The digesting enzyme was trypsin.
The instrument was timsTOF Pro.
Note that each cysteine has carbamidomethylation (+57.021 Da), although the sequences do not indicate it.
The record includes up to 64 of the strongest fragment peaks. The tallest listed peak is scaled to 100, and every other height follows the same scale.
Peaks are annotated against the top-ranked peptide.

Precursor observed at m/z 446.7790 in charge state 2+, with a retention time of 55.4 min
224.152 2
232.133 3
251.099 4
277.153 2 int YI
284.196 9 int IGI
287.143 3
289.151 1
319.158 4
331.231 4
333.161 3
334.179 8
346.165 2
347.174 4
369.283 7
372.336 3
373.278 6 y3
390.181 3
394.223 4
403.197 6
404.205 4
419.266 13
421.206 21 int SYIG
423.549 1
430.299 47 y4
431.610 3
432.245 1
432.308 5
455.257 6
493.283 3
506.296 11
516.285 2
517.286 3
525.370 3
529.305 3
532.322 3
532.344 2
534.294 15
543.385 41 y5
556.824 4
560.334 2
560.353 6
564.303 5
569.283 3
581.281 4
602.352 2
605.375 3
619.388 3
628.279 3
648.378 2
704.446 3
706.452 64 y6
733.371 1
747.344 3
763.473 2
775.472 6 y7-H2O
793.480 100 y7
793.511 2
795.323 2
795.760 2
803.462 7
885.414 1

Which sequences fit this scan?
#1 VSYIGIIK	99%